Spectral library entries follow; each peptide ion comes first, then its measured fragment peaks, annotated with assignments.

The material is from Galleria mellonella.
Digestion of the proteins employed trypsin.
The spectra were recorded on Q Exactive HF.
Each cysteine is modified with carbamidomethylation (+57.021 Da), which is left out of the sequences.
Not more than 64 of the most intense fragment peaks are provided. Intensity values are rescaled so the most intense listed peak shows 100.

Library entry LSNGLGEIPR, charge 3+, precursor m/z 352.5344
201.123 | 7 (b2) / 202.083 | 8 (SN internal) / 209.078 | 1 /
212.140 | 5 / 213.123 | 3 / 215.139 | 4 /
220.630 | 2 / 223.109 | 2 / 224.067 | 4 /
227.140 | 2 / 229.143 | 2 / 230.150 | 1 /
237.123 | 1 / 240.135 | 5 / 241.093 | 3 (SNG-18 internal) /
241.192 | 3 / 242.078 | 2 / 254.164 | 5 (y2-18) /
255.146 | 38 (y2-17) / 257.088 | 2 / 259.104 | 19 (SNG internal) /
265.140 | 5 / 268.644 | 2 / 269.088 | 5 /
270.073 | 1 / 272.172 | 100 (y2) / 285.156 | 4 (NGL internal) /
287.098 | 4 / 297.156 | 3 (b3-18) / 300.156 | 3 (LGE internal) /
309.155 | 8 / 315.167 | 2 (b3) / 326.182 | 3 /
327.167 | 18 / 337.151 | 7 / 344.195 | 6 (a4) /
349.236 | 2 / 354.180 | 5 (b4-18) / 355.159 | 4 (b4-17) /
368.230 | 3 (y3-17) / 372.189 | 21 (b4) / 384.189 | 3 /
385.256 | 44 (y3) / 394.172 | 6 / 395.230 | 3 /
402.205 | 2 / 411.200 | 2 / 412.185 | 2 /
430.277 | 2 / 435.272 | 4 / 440.252 | 4 /
457.278 | 4 / 496.290 | 9 (y4-18) / 497.282 | 4 /
507.261 | 1 / 514.299 | 14 (y4) / 523.213 | 2 /
534.342 | 7 / 553.310 | 9 (y5-18) / 571.321 | 63 (y5) /
573.320 | 7 / 605.372 | 2 / 626.321 | 2 /
741.429 | 5 (y7)
How sure: almost certain, 99%

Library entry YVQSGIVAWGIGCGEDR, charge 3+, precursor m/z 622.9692
201.125 | 5 / 221.129 | 5 / 224.104 | 6 /
228.135 | 6 (VQ internal) / 233.129 | 14 / 235.145 | 19 (a2) /
242.150 | 7 / 249.124 | 8 / 254.150 | 10 /
256.165 | 6 / 258.146 | 6 (SGI internal) / 260.197 | 5 /
261.124 | 14 / 263.140 | 7 (b2) / 273.119 | 6 (y2-17) /
290.146 | 12 (y2) / 331.236 | 6 / 341.187 | 5 /
358.183 | 7 / 363.688 | 6 / 369.175 | 6 /
374.208 | 14 / 377.686 | 8 / 386.205 | 5 (QSGI internal) /
388.240 | 19 / 391.198 | 6 (b3) / 402.275 | 8 /
413.204 | 8 / 445.245 | 11 / 473.214 | 7 /
476.211 | 22 (y4) / 488.289 | 6 / 515.357 | 12 /
516.284 | 14 / 535.252 | 7 (b5) / 546.267 | 8 /
584.931 | 5 / 602.363 | 7 / 603.938 | 16 /
617.305 | 5 / 620.343 | 6 (a6) / 636.240 | 19 (y5) /
648.338 | 11 (b6) / 651.805 | 5 / 659.300 | 5 /
659.630 | 7 / 676.235 | 6 (y6-17) / 678.421 | 12 /
688.332 | 7 / 693.263 | 100 (y6) / 715.452 | 6 /
754.356 | 5 / 775.473 | 37 / 786.491 | 5 /
806.347 | 20 (y7) / 840.360 | 7 / 846.508 | 6 /
863.369 | 67 (y8) / 868.875 | 15 / 873.517 | 18 /
876.895 | 5 / 905.400 | 16 / 1049.449 | 19 (y9) /
1120.487 | 9 (y10)
How sure: almost certain, 99%